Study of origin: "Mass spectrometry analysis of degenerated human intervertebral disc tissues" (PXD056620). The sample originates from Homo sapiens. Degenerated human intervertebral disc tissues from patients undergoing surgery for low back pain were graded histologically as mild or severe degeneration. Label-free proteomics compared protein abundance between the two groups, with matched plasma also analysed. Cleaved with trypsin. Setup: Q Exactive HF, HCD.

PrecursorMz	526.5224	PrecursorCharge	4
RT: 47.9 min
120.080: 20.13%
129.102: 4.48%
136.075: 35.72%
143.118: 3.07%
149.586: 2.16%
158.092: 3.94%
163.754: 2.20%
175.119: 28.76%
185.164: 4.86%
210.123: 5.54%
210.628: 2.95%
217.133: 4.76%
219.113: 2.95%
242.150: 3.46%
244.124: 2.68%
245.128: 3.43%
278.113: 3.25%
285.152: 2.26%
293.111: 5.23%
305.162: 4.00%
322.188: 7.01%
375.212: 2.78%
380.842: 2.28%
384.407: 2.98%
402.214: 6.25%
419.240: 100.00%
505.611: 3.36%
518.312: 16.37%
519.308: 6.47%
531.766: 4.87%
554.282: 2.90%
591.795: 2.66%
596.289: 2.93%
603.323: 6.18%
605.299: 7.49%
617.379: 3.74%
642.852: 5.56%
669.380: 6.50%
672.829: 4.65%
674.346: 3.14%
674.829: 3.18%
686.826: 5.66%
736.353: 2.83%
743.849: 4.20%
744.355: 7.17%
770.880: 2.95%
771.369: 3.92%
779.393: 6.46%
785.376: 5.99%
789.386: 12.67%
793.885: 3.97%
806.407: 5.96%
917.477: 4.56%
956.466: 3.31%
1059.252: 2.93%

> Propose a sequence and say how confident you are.
* FARVEADKYEYNVVPFR 0.99

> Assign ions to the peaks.
Imm-F = 120.08, Imm-Y = 136.08, y1-NH3 = 158.09, y1 = 175.12, y3^2 = 210.12, y3^2 isotope = 210.63, int PF-CO = 217.13, b2 = 219.11, int PF = 245.13, int YN = 278.11, int YE = 293.11, y2-NH3 = 305.16, y2 = 322.19, b3 = 375.21, y3-NH3 = 402.21, y3 = 419.24, y4 = 518.31, b9-H2O^2 = 531.77, b10-H2O^2 = 596.29, b5 = 603.32, b10^2 = 605.30, y5 = 617.38, b11^2 = 686.83, b12^2 = 743.85, b12^2 isotope = 744.36, b7-H2O = 771.37, b7 = 789.39, y13-H2O^2 = 806.41, b8 = 917.48, b16-NH3^2 = 956.47